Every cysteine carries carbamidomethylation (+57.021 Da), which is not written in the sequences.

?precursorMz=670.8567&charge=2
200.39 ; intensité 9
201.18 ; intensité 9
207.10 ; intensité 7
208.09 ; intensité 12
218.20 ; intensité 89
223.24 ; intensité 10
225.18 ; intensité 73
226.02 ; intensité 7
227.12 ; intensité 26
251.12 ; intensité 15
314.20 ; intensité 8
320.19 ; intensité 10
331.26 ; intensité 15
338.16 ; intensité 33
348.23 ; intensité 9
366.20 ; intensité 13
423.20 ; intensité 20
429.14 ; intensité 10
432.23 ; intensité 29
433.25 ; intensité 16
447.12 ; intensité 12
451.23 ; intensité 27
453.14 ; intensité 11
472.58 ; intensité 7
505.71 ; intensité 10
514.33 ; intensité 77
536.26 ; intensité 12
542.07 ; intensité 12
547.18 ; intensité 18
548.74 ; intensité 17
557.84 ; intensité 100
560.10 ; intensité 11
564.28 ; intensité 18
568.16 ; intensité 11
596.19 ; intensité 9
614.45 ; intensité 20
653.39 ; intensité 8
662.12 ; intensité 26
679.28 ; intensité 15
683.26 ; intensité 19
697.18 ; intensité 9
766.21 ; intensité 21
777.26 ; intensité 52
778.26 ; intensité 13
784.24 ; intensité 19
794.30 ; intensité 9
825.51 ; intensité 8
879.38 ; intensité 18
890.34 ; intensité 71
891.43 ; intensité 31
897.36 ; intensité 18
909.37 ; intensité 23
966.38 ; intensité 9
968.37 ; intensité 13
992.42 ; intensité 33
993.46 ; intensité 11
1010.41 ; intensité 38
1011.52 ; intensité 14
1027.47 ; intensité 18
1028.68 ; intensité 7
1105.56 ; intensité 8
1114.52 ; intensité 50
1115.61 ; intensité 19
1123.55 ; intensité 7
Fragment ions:
m/z 218.20: y2 +AK
m/z 331.26: y3 +I
m/z 432.23: y4 +T
m/z 547.18: y5 +D
m/z 777.26: y7 +DD
m/z 890.34: y8 +L
m/z 1027.47: y9 +H
m/z 514.33: y9++
m/z 1114.52: y10 +S
m/z 557.84: y10++
m/z 614.45: y11++ +I
m/z 227.12: b2 +LI
m/z 451.23: b4 +SH
m/z 564.28: b5 +L
m/z 679.28: b6 +D
m/z 794.30: b7 +D
m/z 909.37: b8 +D
m/z 1010.41: b9 +T
m/z 1123.55: b10 +I
m/z 992.42: b9-H2O
m/z 1105.56: b10-H2O
m/z 423.20: a4
m/z 536.26: a5
m/z 778.26: y7 isotope
m/z 891.43: y8 isotope
m/z 993.46: b9-H2O isotope
m/z 1011.52: b9 isotope
m/z 1115.61: y10 isotope
Potential peptides: {"LISHLDDDTIAK": "confident"}
Calculated monoisotopic mass: 1339.6983 Da
Precursor mass error: +0.4 ppm
Source protein: Alkanesulfonate monooxygenase (ssuD, P40402)
Taxon: Bacillus subtilis
Neutral mass: 1339.699 Da

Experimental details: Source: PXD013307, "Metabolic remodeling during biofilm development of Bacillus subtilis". Species: Bacillus subtilis subsp. subtilis NCIB 3610 = ATCC 6051 = DSM 10. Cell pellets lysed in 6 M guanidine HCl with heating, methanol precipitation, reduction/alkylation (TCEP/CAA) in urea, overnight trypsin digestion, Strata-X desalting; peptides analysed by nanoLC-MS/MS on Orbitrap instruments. Digest: trypsin. Fragmented using HCD. MS2 resolution: low (0.5 m/z tolerance).